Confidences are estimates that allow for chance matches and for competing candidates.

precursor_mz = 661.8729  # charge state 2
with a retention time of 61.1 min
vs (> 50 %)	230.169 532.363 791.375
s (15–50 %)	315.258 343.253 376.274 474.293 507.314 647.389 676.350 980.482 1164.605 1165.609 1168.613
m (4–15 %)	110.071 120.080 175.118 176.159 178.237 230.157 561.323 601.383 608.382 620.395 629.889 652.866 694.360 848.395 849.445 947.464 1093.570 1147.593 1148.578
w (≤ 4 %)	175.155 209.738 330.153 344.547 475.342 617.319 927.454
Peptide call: (tmt)-LMSDN(deam)GVK(tmt)
Probability: 99%
Modified residues: a TMT 6/10/11-plex tag on the N-terminus, deamidation on N5 and a TMT 6/10/11-plex tag on K8
Elemental formula: C51[13C]8H101N11[15N]2O18S
Error: -0.4 ppm
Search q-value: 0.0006
Measured neutral mass: 1321.731 Da
Residues the ladder does not order: none
Fragment assignments: 230.169 intact tag | 315.258 a1 | 343.253 b1 | 376.274 y1 | 474.293 b2 | 475.342 y2 | 532.363 y3 | 561.323 b3 | 647.389 y4 | 652.866 precursor-H2O²⁺ | 676.350 b4 | 791.375 b5 | 848.395 b6 | 849.445 y6 | 947.464 b7 | 980.482 y7

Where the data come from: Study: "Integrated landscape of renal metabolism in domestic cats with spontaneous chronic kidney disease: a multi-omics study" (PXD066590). Derived from Felis catus. Recorded for this sample: material: kidney cortex. Peptides were produced with trypsin as the protease. The instrument used was Orbitrap Fusion Lumos.